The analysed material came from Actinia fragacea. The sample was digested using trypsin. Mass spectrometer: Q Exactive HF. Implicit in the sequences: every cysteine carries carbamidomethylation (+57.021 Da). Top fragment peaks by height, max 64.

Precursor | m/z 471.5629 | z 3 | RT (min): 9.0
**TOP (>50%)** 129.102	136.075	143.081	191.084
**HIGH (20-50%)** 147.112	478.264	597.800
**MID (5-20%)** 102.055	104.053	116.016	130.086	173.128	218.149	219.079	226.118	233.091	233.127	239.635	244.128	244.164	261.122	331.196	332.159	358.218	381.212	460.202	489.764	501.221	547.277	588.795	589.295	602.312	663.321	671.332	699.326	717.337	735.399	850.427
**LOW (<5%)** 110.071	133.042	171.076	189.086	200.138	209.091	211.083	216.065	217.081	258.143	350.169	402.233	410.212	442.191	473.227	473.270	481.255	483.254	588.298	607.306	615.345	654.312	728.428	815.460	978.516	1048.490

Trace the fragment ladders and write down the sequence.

With a charge of 3+, the precursor at m/z 471.5629 amounts to 1411.667 Da as a neutral molecule.

The y-ion series, read from the C-terminus, with a start of 19.018 (water plus a proton):
y1 147.112: +128.094 = K
y2 218.149: +71.037 = A
y3 381.212: +163.063 = Y
y4 478.264: +97.052 = P
y5 607.306: +129.042 = E
y6 735.399: +128.093 = K
y7 850.427: +115.028 = D
y8 978.516: +128.089 = K
Gap from the last y ion to MH+: 434.16 = an unassigned stretch

Together the steps give (434.16 Da)KDKEPYAK, with each open stretch written as its mass.

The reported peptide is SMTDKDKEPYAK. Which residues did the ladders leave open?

434.16 Da is SMTD, whose residues add up to 434.147.
The peptide's calculated mass is 1411.665 Da.

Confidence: 99%
Explained peaks:
102.055,imm(E)
104.053,imm(M)
129.102,y1-18
130.086,y1-17
136.075,imm(Y)
147.112,y1
189.086,int(TD-28)
191.084,a2
200.138,y2-18
217.081,int(TD)
218.149,y2
219.079,b2
233.127,int(PY-28)
239.635,y4(2+)
244.128,int(DK)
258.143,int(KE)
261.122,int(PY)
332.159,int(PYA)
381.212,y3
460.202,int(TDKD)
478.264,y4
481.255,y8-17(2+)
489.764,y8(2+)
547.277,y9(2+)
588.795,y10-18(2+)
589.295,y5-18
597.800,y10(2+)
607.306,y5
654.312,y11-18(2+)
663.321,y11(2+)
735.399,y6
850.427,y7
978.516,y8